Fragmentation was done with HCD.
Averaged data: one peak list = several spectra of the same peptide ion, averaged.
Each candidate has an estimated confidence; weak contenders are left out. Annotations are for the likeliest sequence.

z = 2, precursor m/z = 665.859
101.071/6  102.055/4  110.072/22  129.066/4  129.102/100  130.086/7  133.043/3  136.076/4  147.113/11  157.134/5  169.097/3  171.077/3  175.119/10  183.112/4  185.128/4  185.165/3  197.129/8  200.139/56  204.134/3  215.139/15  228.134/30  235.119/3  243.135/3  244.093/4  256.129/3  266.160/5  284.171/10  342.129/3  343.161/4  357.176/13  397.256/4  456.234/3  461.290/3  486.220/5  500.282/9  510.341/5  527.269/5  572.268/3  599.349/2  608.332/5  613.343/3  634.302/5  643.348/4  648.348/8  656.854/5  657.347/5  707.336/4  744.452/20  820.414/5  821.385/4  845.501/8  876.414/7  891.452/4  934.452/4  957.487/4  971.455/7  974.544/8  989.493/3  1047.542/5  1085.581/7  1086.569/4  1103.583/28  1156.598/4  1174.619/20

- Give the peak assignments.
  [(102.055, "imm E"), (110.072, "imm H"), (129.102, "a1"), (130.086, "y1-NH3"), (147.113, "y1"), (200.139, "a2"), (228.134, "b2"), (235.119, "int PH"), (266.160, "y2-H2O"), (284.171, "y2"), (357.176, "b3"), (397.256, "y3"), (461.290, "int PHLI"), (486.220, "b4"), (510.341, "y4"), (656.854, "p-H2O++"), (657.347, "p-NH3++"), (744.452, "y6"), (821.385, "b7"), (845.501, "y7"), (974.544, "y8"), (1047.542, "b9"), (1085.581, "y9-H2O"), (1086.569, "y9-H2O isotope"), (1103.583, "y9"), (1174.619, "y10")]

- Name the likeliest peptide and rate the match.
  [+57.0215]-VAEETPHLIHK
Estimated probability: 99%

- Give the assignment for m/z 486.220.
  That's b4 at m/z 486.220, in other words the first 4 residues (VAEE), charge 1+.

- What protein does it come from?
  Succinate--CoA ligase [ADP-forming] subunit beta (sucC, P0A836), residues 136 to 146.